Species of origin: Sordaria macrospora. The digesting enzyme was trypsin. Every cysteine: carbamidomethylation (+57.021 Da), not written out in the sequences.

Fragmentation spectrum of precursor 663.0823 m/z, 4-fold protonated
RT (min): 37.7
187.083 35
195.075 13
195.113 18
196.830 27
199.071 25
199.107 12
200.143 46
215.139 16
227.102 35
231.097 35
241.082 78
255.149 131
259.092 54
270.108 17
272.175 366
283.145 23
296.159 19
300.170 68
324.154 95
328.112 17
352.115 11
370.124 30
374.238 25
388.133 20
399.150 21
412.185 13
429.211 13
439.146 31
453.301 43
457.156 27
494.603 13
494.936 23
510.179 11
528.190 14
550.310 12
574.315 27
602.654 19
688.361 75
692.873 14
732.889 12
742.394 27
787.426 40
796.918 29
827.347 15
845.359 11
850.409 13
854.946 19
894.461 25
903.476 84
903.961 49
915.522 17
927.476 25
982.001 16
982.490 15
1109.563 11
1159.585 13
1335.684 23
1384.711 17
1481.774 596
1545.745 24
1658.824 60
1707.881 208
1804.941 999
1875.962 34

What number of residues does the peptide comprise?
Its length is 23 residues.

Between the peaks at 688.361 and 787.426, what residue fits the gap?
Subtraction gives 99.065, which matches the residue mass of valine (V) (99.068).

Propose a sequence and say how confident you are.
WIEEESAPPEPPKEDKVNAENLK, 0.99

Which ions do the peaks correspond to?
internal PP at 195.113, internal PE-CO at 199.107, internal PE at 227.102, internal EE-CO at 231.097, internal EE-H2O at 241.082, internal EE at 259.092, a2 at 272.175, b2 at 300.170, internal PPE at 324.154, internal EEE-H2O at 370.124, y3 at 374.238, internal EEE at 388.133, b3 at 429.211, y13^3 at 494.603, y13^3 M+1 at 494.936, y5 at 574.315, y6 at 688.361, y12^2 at 692.873, y13-NH3^2 at 732.889, y7 at 787.426, y14-H2O^2 at 796.918, b7-H2O at 827.347, b7 at 845.359, y16-NH3^2 at 894.461, y8 at 915.522, y18^2 at 982.001, y10 at 1159.585, y12 at 1384.711, y13 at 1481.774, y15 at 1707.881, y16 at 1804.941, y17 at 1875.962

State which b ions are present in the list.
b2, b3 and b7.